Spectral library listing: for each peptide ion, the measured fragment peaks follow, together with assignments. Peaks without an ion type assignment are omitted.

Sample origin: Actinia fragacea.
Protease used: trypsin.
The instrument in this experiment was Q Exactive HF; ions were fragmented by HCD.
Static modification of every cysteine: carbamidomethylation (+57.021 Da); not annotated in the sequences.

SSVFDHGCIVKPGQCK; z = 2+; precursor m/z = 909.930
110.071|0.125 (imm H)
129.102|0.088 (y1-H2O)
147.112|0.058 (y1)
256.128|0.143 (b3-H2O)
274.138|0.069 (b3)
283.138|0.064 (internal PGQ)
307.142|0.187 (y2)
362.170|0.037 (internal VFD)
443.168|0.055 (internal PGQC)
492.221|0.068 (y4)
589.273|1.000 (y5)
642.318|0.326 (y11^2)
645.296|0.106 (a6)
673.291|0.163 (b6)
699.831|0.062 (y12^2)
700.331|0.064 (y12^2 isotope)
717.367|0.284 (y6)
730.311|0.079 (b7)
773.365|0.095 (y13^2)
816.437|0.125 (y7)
822.896|0.040 (y14^2)
890.341|0.146 (b8)
900.927|0.120 (precursor-H2O^2)
901.427|0.162 (precursor-H2O^2 isotope)
929.515|0.055 (y8)
975.429|0.062 (a9)
1003.426|0.185 (b9)
1074.495|0.046 (a10)
1084.481|0.036 (b10-H2O)
1089.548|0.067 (y9)
1102.493|0.286 (b10)
1146.570|0.236 (y10)
1230.590|0.200 (b11)
1283.633|0.084 (y11)
1398.660|0.064 (y12)
How sure: 99%

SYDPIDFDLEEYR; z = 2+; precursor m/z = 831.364
136.075|0.200 (imm Y)
175.119|0.118 (y1)
223.107|0.857 (a2)
251.101|0.261 (b2)
326.170|0.299 (internal DPI)
338.180|0.185 (y2)
366.128|0.210 (b3)
441.197|0.117 (internal DPID)
596.263|0.136 (y4)
648.804|0.341 (y10^2)
709.348|0.364 (y5)
824.371|0.359 (y6)
971.443|0.490 (y7)
1086.469|1.000 (y8)
1199.546|0.267 (y9)
1296.601|0.610 (y10)
1411.637|0.198 (y11)
How sure: 99%

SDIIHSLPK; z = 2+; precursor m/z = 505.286
110.071|0.582 (imm H)
129.102|1.000 (y1-H2O)
130.086|0.442 (y1-NH3)
147.112|0.824 (y1)
175.071|0.169 (a2)
203.065|0.248 (b2)
226.154|0.136 (y2-H2O)
244.165|0.575 (y2)
316.149|0.531 (b3)
338.181|0.243 (internal IHS)
342.201|0.346 (internal DII)
444.280|0.230 (y4)
581.337|0.412 (y5)
635.311|0.125 (b6-H2O)
694.420|0.257 (y6)
748.397|0.130 (b7-H2O)
How sure: 99%

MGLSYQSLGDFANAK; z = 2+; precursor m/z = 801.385
104.053|0.203 (imm M)
120.080|0.380 (imm F)
129.102|0.246 (y1-H2O)
130.086|0.204 (y1-NH3)
136.075|0.346 (imm Y)
147.112|0.150 (y1)
189.068|0.430 (b2)
201.123|0.205 (y2-NH3)
302.152|0.318 (b3)
332.192|0.191 (y3)
389.184|0.156 (b4)
403.228|0.205 (y4)
550.295|0.519 (y5)
722.340|0.656 (y7)
835.425|0.290 (y8)
922.458|1.000 (y9)
1033.492|0.257 (y10-NH3)
1050.507|0.301 (y10)
1213.573|0.299 (y11)
1300.611|0.376 (y12)
How sure: 99%

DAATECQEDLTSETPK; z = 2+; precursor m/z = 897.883
129.102|0.180 (y1-H2O)
133.042|0.179 (imm C(cam))
159.076|0.172 (a2)
187.070|0.655 (b2)
244.164|1.000 (y2)
258.107|0.487 (b3)
312.153|0.240 (internal DLT-H2O)
327.202|0.177 (y3-H2O)
330.164|0.130 (internal DLT)
341.142|0.276 (b4-H2O)
345.211|0.343 (y3)
359.153|0.168 (b4)
456.243|0.421 (y4-H2O)
470.186|0.288 (b5-H2O)
561.282|0.330 (y5)
662.330|0.237 (y6)
775.412|0.163 (y7)
890.443|0.301 (y8)
1019.482|0.514 (y9)
1147.541|0.355 (y10)
1290.549|0.190 (y11-NH3)
1307.570|0.698 (y11)
1436.612|0.513 (y12)
1537.655|0.285 (y13)
How sure: 99%

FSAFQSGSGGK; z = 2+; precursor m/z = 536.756
101.071|0.077 (imm Q)
120.081|1.000 (imm F)
129.102|0.334 (y1-H2O)
130.086|0.081 (y1-NH3)
147.112|0.159 (y1)
204.133|0.056 (y2)
207.112|0.269 (a2)
217.096|0.308 (b2-H2O)
235.107|0.157 (b2)
261.155|0.065 (y3)
276.133|0.075 (internal FQ)
288.133|0.213 (b3-H2O)
306.143|0.072 (b3)
348.186|0.061 (y4)
405.208|0.114 (y5)
474.227|0.039 (y6-H2O)
492.239|0.327 (y6)
602.288|0.055 (y7-H2O)
603.269|0.151 (y7-NH3)
620.296|0.190 (y7)
767.365|0.242 (y8)
838.401|0.302 (y9)
907.425|0.036 (y10-H2O)
925.434|0.233 (y10)
How sure: 99%